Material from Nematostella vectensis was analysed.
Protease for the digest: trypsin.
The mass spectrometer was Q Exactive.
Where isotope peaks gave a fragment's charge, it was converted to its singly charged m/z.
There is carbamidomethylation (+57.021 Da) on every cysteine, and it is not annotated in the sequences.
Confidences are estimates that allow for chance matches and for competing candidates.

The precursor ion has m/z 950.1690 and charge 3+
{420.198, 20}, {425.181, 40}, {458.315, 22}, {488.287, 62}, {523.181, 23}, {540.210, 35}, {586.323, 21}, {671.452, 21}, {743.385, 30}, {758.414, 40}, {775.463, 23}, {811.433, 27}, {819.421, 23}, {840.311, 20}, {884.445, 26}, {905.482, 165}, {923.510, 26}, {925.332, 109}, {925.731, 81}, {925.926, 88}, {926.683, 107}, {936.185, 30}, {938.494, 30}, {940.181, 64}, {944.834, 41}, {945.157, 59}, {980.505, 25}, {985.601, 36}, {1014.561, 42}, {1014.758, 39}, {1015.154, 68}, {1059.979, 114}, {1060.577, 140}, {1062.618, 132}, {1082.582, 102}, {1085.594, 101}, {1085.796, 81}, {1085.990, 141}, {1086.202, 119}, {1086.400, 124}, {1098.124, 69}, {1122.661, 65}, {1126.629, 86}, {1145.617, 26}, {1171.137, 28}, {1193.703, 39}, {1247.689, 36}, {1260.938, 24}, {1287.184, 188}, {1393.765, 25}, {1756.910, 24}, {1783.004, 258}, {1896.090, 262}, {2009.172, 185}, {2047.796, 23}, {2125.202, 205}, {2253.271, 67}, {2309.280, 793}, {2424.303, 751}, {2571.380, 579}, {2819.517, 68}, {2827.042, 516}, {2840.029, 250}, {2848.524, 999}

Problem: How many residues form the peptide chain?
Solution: It has 26 residues.

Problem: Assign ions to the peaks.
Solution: 985.60 -> y9 | 1122.66 -> y10 +H | 1193.70 -> y11 +A | 1783.00 -> y16 | 1896.09 -> y17 +L | 2009.17 -> y18 +L | 1098.12 -> y20++ +AD | 1126.63 -> y21++ +G | 2309.28 -> y22 +G | 2424.30 -> y23 +D | 2571.38 -> y24 +F | 425.18 -> b3 +YNF | 540.21 -> b4 +D | 840.31 -> b8 | 523.18 -> b4-NH3

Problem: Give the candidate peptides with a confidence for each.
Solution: YNFDGGADLLSFLELAHSLDLVAIVR, 99%